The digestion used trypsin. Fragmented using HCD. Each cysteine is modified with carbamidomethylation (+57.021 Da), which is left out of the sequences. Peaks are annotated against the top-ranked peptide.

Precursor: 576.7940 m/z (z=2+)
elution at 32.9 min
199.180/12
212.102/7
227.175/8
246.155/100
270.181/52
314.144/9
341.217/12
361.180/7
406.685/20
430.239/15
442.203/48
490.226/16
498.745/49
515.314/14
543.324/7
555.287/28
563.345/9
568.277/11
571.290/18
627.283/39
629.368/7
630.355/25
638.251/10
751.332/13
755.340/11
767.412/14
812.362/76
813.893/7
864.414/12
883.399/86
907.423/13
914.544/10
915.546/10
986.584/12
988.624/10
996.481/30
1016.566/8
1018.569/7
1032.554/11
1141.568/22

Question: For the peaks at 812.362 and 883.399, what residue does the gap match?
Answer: They sit 71.037 apart, and that matches alanine (A) (residue mass 71.037).

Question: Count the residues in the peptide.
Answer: Its length is 10 residues.

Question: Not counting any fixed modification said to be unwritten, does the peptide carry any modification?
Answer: Yes. Reportable: carbamylation on the N-terminus.

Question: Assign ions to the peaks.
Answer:
y2 246.155
y8 883.399
y7 812.362
b2 270.181
y9^2+ 498.745
y8^2+ 442.203
y5 627.283
y9 996.481
y7^2+ 406.685
y4 490.226
b8 907.423
b3 341.217
p-NH3^2+ 568.277
y6 755.340
y5^2+ 314.144
y3 361.180

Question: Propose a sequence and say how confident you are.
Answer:
1) (+43.01)-ILAGQHEDAR [near certain, 99%]

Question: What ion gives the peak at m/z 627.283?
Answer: The ion y5 accounts for m/z 627.283: the last 5 residues (HEDAR), charge 1+.

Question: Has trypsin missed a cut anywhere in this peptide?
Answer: Zero missed sites.

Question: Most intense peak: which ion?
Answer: The signal at m/z 246.155 corresponds to y2, namely the last 2 residues (AR), charge 1+.

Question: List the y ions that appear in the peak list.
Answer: y2, y3, y4, y5, y6, y7, y8 and y9.